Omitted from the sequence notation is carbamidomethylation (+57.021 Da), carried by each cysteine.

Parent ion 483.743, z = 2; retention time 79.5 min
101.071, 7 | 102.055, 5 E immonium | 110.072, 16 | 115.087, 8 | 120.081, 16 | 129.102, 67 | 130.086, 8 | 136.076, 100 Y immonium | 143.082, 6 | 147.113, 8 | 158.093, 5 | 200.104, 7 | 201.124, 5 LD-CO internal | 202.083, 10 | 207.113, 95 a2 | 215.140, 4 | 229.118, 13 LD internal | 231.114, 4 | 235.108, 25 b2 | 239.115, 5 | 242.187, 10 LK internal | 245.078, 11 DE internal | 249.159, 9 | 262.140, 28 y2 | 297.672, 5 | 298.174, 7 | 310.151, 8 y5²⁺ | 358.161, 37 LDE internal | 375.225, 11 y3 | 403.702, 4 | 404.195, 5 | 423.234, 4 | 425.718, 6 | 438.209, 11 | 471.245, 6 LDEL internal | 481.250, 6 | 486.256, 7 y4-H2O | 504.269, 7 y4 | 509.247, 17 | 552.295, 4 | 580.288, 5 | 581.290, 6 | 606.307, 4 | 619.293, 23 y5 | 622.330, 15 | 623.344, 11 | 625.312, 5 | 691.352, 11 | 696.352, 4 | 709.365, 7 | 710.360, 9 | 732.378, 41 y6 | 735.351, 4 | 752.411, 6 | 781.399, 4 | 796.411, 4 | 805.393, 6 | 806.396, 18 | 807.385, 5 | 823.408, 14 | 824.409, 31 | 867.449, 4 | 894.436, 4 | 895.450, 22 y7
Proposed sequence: AYLDELKD (99%)
PTMs: none
Formula: C43H67N9O16
Theoretical neutral mass: 965.4706 Da
Share of listed intensity explained: 51%
Backbone bonds with an ion: 6 of 7
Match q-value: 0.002
From protein: Cytochrome c oxidase subunit 6, mitochondrial (COX6, P00427)
Protein's organism: Saccharomyces cerevisiae
Termini: one end was not made by the enzyme

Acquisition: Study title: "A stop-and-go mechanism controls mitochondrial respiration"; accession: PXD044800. In terms of species, the sample is from Saccharomyces cerevisiae. The study asks how assembly of respiratory complex IV and ATP synthase (complex V) is coordinated in yeast mitochondria, identifying the protein Mra1 as a brake on complex IV assembly. Mitochondria from wild-type and knockout yeast were analysed by complexome profiling (blue-native gel slices) and by differential label-free proteomics of triplicate mitochondrial preparations. Mitochondria solubilised in digitonin for blue-native PAGE slices, or in Laemmli buffer for SDS-PAGE sections; in-gel tryptic digestion; nano-LC C18 reversed phase; Orbitrap Exploris 480, positive mode, data-dependent HCD MS/MS, label-free. The sample: material: mitochondria. Proteolysis: trypsin. Note that the instrument was Orbitrap Exploris 480.